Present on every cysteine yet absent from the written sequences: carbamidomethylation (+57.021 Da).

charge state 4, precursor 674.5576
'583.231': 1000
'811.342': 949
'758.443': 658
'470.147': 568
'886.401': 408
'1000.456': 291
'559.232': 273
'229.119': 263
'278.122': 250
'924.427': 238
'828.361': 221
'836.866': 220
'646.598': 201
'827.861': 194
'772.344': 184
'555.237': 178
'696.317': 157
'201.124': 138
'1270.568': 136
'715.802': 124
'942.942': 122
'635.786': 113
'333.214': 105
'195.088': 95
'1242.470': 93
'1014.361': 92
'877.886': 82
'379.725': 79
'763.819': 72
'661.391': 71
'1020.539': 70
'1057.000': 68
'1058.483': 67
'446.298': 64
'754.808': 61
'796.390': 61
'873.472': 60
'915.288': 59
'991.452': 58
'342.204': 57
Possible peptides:
* HGCDILDIVELCPDFDPSQISVK and a calcium ion in place of two protons (+37.947 Da), position not fixed by the fragments | 0.90
Ions assigned:
b5 583.231
b7 811.342
y7 758.443
b4 470.147
y15++ 886.401
y17++ 1000.456
int. DI 229.119
b8 924.427
y14-H2O++ M+1 828.361
y14++ 836.866
y14-H2O++ 827.861
y13++ 772.344
a5 555.237
b6 696.317
int. IS 201.124
y11 1270.568
y12++ 715.802
y16++ 942.942
y11++ 635.786
y3 333.214
b2 195.088
y15-NH3++ 877.886
y7++ 379.725
y6 661.391
y9 1020.539
y18++ 1057.000
y4 446.298
y8 873.472
y17-H2O++ 991.452
int. DIL 342.204

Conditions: The sample was digested using trypsin. Source instrument: Q Exactive.